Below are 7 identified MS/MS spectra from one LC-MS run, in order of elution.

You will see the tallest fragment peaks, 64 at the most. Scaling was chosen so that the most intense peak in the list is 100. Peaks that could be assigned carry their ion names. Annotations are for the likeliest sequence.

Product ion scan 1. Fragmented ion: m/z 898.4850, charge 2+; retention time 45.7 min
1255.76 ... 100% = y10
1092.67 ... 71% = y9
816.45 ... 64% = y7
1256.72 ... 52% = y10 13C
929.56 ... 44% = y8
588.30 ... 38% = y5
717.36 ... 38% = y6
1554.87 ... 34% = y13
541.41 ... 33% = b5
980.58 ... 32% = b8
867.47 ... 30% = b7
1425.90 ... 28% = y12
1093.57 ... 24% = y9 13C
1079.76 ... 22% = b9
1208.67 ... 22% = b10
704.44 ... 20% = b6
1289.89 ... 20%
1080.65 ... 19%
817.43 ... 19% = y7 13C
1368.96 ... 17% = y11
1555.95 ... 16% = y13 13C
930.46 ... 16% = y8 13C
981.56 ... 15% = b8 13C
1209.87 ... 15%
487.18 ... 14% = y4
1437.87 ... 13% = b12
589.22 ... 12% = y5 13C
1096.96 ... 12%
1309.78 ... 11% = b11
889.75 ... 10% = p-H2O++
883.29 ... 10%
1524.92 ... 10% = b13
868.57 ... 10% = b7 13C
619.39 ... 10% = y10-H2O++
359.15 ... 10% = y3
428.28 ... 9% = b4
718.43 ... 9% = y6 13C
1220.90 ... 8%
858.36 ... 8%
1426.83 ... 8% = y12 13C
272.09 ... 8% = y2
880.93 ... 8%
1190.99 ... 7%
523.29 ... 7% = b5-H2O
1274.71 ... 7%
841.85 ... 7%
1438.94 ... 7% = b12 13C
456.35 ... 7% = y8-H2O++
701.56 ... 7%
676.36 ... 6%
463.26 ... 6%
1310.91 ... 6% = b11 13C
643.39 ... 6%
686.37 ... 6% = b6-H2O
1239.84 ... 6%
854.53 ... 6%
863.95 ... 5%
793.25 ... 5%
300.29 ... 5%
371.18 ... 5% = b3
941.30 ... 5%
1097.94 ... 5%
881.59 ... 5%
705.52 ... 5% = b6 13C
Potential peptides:
1) LKEGIYYIVETQSPR: very strong
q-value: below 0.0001

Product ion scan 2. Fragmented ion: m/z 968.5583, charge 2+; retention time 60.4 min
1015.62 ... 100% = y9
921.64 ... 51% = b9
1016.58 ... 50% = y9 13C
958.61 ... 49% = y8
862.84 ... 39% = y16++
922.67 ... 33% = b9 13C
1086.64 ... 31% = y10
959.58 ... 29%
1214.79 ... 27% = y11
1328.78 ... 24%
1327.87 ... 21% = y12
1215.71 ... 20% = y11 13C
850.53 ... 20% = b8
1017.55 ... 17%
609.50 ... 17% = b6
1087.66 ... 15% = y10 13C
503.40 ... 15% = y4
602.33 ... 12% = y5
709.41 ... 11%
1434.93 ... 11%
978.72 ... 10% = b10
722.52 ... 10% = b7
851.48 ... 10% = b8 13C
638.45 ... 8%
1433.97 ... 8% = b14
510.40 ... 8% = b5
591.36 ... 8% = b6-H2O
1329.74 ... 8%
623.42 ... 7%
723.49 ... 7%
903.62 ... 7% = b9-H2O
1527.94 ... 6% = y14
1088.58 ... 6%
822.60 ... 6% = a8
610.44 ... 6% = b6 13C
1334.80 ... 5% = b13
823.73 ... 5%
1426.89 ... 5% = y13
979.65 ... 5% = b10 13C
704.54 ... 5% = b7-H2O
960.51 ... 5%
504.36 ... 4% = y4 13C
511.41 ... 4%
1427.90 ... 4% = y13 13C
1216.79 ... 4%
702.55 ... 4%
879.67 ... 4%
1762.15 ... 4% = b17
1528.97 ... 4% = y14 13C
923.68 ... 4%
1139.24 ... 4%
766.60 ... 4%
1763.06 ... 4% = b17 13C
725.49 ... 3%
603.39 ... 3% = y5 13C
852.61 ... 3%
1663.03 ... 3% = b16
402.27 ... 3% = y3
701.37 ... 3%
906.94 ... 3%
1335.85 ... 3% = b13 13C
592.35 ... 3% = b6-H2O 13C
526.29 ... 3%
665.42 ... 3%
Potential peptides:
1) IVPVTVIQAGPC[Carbamidomethyl]VVTQVR: very strong
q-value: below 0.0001

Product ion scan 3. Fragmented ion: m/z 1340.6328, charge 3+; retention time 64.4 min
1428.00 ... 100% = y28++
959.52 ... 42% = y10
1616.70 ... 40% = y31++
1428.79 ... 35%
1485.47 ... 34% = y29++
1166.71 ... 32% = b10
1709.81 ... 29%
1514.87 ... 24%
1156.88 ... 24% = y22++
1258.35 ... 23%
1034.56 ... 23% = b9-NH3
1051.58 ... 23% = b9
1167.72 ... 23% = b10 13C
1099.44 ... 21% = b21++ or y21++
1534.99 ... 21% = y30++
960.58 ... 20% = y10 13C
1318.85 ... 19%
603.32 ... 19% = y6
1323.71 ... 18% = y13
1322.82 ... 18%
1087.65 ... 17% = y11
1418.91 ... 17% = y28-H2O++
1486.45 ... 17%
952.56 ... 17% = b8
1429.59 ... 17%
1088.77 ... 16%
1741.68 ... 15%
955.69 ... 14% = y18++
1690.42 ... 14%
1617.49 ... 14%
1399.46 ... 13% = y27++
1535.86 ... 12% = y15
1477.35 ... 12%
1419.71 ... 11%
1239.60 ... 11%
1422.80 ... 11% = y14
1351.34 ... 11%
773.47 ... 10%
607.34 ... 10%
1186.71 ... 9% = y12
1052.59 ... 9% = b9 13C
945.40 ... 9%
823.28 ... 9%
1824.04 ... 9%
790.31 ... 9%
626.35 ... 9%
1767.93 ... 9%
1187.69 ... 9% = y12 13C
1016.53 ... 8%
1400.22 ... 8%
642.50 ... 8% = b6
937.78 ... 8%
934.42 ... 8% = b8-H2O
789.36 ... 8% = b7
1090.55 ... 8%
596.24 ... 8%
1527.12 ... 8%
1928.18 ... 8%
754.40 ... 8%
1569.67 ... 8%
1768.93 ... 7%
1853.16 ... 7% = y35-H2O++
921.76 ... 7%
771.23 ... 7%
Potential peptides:
1) ALLNETFYVDGPGESDDGDDSTWLVHVKPGSDATAVNK: strong
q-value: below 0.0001

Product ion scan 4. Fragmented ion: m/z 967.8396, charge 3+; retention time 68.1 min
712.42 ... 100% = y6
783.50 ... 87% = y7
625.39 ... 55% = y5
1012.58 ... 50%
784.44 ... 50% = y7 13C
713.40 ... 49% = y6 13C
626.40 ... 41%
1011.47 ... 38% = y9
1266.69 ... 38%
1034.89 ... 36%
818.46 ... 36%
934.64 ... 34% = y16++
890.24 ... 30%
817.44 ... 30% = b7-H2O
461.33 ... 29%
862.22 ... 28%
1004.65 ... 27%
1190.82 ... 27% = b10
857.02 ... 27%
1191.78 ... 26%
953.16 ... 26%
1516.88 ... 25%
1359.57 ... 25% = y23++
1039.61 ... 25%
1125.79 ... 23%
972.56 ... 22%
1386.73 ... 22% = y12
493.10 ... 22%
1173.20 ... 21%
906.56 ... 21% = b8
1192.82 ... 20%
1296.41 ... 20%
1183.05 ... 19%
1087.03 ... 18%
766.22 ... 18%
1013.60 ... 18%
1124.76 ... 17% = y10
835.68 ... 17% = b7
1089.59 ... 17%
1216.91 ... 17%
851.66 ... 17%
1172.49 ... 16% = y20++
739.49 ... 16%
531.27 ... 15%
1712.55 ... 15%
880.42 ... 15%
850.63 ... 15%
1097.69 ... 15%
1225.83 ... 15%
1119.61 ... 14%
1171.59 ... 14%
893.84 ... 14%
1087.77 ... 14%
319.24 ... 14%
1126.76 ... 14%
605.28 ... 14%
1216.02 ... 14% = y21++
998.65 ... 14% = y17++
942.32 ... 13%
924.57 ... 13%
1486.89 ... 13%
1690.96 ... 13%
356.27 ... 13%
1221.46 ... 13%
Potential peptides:
1) IAWTSYLAQRPEVYVLDLASGQQHR: very strong
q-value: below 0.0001

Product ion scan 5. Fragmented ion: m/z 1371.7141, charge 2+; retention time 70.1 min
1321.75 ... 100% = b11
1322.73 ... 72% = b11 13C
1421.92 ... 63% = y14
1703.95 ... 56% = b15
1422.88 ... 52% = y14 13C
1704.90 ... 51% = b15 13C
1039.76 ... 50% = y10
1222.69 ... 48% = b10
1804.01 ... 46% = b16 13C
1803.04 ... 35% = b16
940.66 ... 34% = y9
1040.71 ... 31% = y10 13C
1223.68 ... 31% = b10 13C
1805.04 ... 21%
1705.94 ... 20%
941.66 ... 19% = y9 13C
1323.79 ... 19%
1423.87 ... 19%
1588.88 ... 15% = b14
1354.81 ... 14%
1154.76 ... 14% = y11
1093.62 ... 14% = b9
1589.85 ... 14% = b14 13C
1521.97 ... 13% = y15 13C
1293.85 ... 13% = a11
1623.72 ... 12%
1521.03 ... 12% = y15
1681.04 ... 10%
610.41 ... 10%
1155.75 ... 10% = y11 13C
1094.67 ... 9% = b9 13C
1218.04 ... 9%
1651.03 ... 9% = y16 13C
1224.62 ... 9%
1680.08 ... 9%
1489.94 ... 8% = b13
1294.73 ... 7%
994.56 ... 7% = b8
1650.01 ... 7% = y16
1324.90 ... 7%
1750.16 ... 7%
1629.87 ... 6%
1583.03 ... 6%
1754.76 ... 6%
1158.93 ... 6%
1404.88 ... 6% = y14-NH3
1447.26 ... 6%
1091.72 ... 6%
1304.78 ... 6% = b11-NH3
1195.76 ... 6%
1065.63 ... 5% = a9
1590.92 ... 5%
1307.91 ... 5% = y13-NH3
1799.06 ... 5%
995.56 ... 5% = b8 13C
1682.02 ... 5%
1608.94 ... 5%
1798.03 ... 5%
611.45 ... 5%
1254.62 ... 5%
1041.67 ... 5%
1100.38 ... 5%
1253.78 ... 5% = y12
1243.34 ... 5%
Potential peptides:
1) VRDYNC[Carbamidomethyl]SVVEVPAVDVPQAVVDALK: strong
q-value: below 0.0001

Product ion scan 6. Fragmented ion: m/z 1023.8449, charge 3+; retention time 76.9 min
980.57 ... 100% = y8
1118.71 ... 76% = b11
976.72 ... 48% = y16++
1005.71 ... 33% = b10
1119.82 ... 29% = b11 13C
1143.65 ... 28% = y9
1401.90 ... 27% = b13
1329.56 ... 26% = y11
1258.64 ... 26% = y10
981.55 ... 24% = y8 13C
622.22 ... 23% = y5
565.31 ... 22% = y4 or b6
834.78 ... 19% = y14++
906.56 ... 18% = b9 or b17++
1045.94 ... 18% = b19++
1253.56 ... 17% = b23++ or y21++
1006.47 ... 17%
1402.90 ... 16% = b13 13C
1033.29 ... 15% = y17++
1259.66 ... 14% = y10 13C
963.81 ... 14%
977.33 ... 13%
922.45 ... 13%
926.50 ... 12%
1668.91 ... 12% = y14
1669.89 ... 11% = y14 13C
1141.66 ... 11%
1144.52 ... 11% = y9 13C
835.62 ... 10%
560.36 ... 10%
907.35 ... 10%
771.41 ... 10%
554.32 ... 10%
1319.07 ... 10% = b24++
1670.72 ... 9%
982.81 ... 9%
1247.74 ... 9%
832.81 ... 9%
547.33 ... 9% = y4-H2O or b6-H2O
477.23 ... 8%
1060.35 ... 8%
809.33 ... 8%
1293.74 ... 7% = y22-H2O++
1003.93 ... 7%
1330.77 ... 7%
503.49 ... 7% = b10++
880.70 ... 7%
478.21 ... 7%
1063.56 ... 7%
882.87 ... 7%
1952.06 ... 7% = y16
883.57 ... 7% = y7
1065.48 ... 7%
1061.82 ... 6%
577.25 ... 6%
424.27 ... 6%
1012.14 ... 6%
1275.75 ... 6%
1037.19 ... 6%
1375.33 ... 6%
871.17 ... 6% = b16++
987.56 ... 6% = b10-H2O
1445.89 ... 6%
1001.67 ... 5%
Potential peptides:
1) IHGGTVPPFVLPWPELADYPNFGMVC[Carbamidomethyl]R: very strong
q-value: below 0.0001

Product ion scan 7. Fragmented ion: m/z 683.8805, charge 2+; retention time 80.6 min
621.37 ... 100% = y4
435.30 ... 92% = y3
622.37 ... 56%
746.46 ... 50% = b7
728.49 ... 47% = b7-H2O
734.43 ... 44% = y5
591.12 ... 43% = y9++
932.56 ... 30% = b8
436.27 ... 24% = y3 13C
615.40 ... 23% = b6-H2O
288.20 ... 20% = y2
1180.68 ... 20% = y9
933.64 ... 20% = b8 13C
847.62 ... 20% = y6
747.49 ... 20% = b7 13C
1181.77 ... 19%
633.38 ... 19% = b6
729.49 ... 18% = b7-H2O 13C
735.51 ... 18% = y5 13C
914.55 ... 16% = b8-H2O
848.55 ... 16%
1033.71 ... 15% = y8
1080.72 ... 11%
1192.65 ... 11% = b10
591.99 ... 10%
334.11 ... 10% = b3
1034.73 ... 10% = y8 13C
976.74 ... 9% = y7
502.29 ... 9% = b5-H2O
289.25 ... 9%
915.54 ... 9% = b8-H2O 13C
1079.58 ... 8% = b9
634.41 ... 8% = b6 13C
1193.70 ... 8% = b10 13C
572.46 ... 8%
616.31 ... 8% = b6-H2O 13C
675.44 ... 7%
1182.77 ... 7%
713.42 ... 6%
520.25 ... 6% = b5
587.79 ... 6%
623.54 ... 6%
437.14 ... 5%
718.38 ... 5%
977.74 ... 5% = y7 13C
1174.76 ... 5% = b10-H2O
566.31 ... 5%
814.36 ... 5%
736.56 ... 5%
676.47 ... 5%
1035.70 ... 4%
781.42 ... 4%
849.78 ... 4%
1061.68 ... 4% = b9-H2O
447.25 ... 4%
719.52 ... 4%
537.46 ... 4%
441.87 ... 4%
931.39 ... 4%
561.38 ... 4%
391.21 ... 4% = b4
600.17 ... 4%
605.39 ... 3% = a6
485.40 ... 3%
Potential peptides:
1) SVFGELLWFLR: very strong
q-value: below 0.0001

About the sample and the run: Sample from Cutibacterium granulosum DSM 20700. The protein sample was treated with trypsin for digestion. Note that the data were acquired on Orbitrap Fusion Lumos with CID fragmentation. Fragments were measured at unit resolution, so match them within 0.5 m/z.